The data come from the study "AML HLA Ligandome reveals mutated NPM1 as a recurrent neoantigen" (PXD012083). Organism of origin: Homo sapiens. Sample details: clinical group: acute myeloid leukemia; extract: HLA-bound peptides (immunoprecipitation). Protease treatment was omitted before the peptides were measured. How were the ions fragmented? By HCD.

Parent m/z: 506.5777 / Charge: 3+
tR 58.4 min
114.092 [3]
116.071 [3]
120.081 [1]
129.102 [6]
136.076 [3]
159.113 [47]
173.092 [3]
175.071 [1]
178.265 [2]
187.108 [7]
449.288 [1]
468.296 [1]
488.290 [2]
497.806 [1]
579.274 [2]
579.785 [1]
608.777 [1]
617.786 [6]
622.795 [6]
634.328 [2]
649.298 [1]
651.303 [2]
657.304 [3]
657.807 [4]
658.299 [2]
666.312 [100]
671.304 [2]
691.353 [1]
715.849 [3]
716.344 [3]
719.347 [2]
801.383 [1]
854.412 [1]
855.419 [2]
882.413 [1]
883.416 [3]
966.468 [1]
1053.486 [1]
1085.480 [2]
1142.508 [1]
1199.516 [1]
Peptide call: SVSSSSYRRMFGGP (prob. 0.99)
Mods: none; Monoisotopic mass: 1516.7093 Da; Precursor error: +1.3 ppm; Measured neutral mass: 1516.711 Da; Residues the ladder does not order: S5-G12
Assigned peaks: y12++ 666.312; a2 159.113; b2 187.108; y11++ 622.795; y12-H2O++ 13C 657.807; y12-H2O++ 657.304; y1 116.071; Imm-Y 136.076; y2 173.092; y13++ 715.849; y10++ 579.274; int(SS) 175.071; y9-NH3 1053.486; Imm-F 120.081; y8-NH3 966.468